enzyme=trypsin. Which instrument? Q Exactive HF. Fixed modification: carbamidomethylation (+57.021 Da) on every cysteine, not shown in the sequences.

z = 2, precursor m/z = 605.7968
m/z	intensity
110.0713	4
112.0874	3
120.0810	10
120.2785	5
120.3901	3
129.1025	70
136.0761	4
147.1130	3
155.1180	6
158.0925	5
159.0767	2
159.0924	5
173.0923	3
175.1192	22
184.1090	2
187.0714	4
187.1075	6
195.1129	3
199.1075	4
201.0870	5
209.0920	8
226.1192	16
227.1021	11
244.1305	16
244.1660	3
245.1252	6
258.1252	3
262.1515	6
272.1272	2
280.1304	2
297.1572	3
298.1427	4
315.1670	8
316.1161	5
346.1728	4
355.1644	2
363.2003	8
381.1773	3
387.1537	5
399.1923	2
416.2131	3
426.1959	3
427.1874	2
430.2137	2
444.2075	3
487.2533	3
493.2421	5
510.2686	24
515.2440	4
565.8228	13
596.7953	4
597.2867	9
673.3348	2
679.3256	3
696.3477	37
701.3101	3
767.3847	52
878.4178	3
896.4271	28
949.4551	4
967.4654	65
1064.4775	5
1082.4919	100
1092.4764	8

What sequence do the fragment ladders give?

Precursor m/z 605.7968, charge 2+, neutral mass 1209.579 Da.

We read the y series from the C-terminus, starting from water plus a proton (19.018):
y1 175.1192: +156.1014 = R
y2 262.1515: +87.0323 = S
y3 363.2003: +101.0488 = T
y4 510.2686: +147.0683 = F
y5 696.3477: +186.0791 = W
y6 767.3847: +71.0370 = A
y7 896.4271: +129.0424 = E
y8 967.4654: +71.0383 = A
y9 1082.4919: +115.0265 = D
Step from the final y ion to the whole peptide (MH+): 128.09 = K

b ladder (N-terminus first), start = proton (1.007):
b2 244.1305: +243.1232 = a gap, perhaps D + K, or R + S
b3 315.1670: +71.0365 = A
b4 444.2075: +129.0405 = E
b5 515.2440: +71.0365 = A

Answer: the peptide is KDAEAWFTSR, with calculated mass 1209.578 Da.

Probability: 99%
Interpreted peaks: R-NH3 immonium (112.0874), F immonium (120.0810), y1-NH3 (158.0925), int. DA-CO (159.0767), W immonium (159.0924), int. AE-CO (173.0923), y1 (175.1192), int. DA (187.0714), int. AE (201.0870), b2-H2O (226.1192), b2-NH3 (227.1021), b2 (244.1305), y2-NH3 (245.1252), b5 2+ (258.1252), y2 (262.1515), int. AEA (272.1272), b3-H2O (297.1572), b3-NH3 (298.1427), b3 (315.1670), int. DAE (316.1161), y3-NH3 (346.1728), y3 (363.2003), int. DAEA (387.1537), a4 (416.2131), b4-H2O (426.1959), b4-NH3 (427.1874), b4 (444.2075), a5 (487.2533), y4-NH3 (493.2421), y4 (510.2686), b5 (515.2440), prec-H2O 2+ (596.7953), prec-NH3 2+ (597.2867), y5-NH3 (679.3256), y5 (696.3477), y6 (767.3847), y7-H2O (878.4178), y7 (896.4271), y8 (967.4654), y9-H2O (1064.4775), y9 (1082.4919)